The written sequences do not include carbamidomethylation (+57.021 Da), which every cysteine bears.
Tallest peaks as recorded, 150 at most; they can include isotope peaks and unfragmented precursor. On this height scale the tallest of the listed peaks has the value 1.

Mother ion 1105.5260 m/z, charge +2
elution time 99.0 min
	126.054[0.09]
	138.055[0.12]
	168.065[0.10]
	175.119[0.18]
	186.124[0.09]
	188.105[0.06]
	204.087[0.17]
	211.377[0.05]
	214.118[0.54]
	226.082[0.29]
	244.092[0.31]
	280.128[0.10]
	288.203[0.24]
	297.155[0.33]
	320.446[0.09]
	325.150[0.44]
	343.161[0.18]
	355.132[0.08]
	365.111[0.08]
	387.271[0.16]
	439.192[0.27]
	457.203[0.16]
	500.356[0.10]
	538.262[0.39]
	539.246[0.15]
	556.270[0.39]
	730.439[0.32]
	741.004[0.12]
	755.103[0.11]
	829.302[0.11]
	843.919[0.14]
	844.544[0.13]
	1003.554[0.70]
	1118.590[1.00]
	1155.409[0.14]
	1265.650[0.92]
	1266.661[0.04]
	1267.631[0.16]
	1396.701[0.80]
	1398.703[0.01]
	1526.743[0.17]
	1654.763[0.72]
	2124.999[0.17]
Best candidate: ENVNVEEMFN(+0.98)CITELVLR
Match probability: 99%
Lower-ranked matches: nothing close
Molecular formula: C94H152N24O33S2
Monoisotopic mass: 2209.0395 Da
Explained intensity: 77%
Backbone bonds with an ion: 13 of 17
Organism: Homo sapiens
Measured neutral mass: 2209.037 Da
Assignments: 175.12 y1, 186.12 int. NV-CO, 214.12 int. NV, 226.08 b2-H2O, 244.09 b2, 288.20 y2, 325.15 b3-H2O, 343.16 b3, 387.27 y3, 439.19 b4-H2O, 457.20 b4, 500.36 y4, 538.26 b5-H2O, 539.25 b5-NH3, 556.27 b5, 730.44 y6, 1003.55 y8, 1118.59 y9, 1265.65 y10, 1266.66 y10 M+1, 1396.70 y11, 1654.76 y13

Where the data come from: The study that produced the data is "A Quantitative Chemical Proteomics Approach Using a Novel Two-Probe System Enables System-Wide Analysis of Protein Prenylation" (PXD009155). The study covers Homo sapiens and Mus musculus. Protease: trypsin. Measured on Q Exactive.